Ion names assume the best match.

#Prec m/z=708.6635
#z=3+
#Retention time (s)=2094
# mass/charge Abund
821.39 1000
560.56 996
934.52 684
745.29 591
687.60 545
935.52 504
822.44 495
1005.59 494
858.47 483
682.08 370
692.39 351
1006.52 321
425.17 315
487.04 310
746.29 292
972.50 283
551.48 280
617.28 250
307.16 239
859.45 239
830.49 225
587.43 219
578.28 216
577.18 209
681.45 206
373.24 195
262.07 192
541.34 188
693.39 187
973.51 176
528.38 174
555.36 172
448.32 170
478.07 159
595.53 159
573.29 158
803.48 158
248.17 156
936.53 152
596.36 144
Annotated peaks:
- y2, 248.17
- y4, 448.32
- y6, 692.39
- y7, 821.39
- y8, 934.52
- y9, 1005.59
- b3, 373.24
- b5, 617.28
- b6, 745.29
- b7, 858.47
- b8, 972.50
- b8^2, 487.04
- b9^2, 560.56
- y7-H2O, 803.48
- y12-H2O^2, 681.45
- b9-H2O^2, 551.48
- y10^2 or y5, 577.18
- y6 M+1, 693.39
- b6 M+1, 746.29
- y7 M+1, 822.44
- b7 M+1, 859.45
- y8 M+1, 935.52
- b8 M+1, 973.51
- y9 M+1, 1006.52
Suggested sequence: TDRDEQINM[Oxidation]ALEDESLTK
P(correct): 0.99
Close rivals: nothing close
Molecular formula: C85H142N24O37S
Mass error: -0.1 ppm
Explained intensity: 71%
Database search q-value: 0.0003
Precursor neutral mass: 2122.969 Da

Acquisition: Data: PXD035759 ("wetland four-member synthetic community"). Recorded for this sample: organism: Ruminiclostridium cellulolyticum + Desulfovibrio vulgaris + Methanospirillum hungatei + Methanosaeta concilii; strain: H10 + Hildenborough + JF-1 + GP6; material: cells (quad-culture cell pellet); medium: modified VM medium with 10 g/L cellulose. The peptides result from digestion with trypsin. Mass spectrometer: LTQ Orbitrap Elite. Fragmentation method: HCD. Fragment m/z values are accurate only to about 0.5.